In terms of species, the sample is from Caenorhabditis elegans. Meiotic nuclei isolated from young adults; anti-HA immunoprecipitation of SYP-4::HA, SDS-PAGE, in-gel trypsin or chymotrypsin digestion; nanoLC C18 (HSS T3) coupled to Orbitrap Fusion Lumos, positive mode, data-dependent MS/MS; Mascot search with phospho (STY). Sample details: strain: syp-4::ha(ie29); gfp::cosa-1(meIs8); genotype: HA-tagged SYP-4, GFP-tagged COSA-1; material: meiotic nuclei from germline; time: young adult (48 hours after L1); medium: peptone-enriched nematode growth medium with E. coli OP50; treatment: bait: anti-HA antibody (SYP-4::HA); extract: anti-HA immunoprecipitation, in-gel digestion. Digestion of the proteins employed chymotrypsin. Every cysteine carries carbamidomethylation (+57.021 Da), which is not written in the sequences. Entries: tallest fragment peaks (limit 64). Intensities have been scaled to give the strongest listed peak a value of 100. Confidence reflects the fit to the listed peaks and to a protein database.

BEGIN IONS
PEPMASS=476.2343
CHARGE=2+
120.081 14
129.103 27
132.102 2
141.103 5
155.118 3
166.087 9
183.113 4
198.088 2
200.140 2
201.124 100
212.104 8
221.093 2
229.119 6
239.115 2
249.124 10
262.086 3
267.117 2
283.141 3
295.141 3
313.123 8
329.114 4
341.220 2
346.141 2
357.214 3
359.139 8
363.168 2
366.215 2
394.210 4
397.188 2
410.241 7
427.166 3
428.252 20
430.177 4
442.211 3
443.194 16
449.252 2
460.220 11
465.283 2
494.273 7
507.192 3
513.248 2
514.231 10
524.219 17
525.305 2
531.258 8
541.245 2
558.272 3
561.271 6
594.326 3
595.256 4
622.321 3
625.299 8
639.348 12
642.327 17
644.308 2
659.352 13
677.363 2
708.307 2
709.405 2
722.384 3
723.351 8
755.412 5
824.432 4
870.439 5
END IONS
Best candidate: DIKAPNM[Oxidation]F
Confidence in the match: 0.99
Alternative assignments: none
Modifications: oxidation on M7
Formula: C42H66N10O13S
Share of listed intensity explained: 63%
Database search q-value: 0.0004
From protein: Small ribosomal subunit protein eS1 (rps-3A, P48154)
Protein positions: 30-37
Observed mass: 950.454 Da
Ions assigned: [(201.124, "a2"), (428.252, "b4"), (524.219, "y4"), (120.081, "immonium F"), (659.352, "y6-CH4SO"), (639.348, "b6"), (460.220, "y4-CH4SO"), (249.124, "y2-CH4SO"), (166.087, "y1"), (359.139, "internal PNM[Oxidation]"), (531.258, "y5-CH4SO"), (723.351, "y6"), (313.123, "y2"), (212.104, "internal PN"), (410.241, "b4-H2O"), (229.119, "b2"), (595.256, "y5"), (430.177, "internal APNM[Oxidation]"), (427.166, "y3"), (262.086, "internal NM[Oxidation]"), (357.214, "b3"), (722.384, "b7-CH4SO"), (622.321, "b6-NH3"), (283.141, "internal APN"), (507.192, "y4-NH3"), (525.305, "b5"), (363.168, "y3-CH4SO"), (200.140, "internal KA")]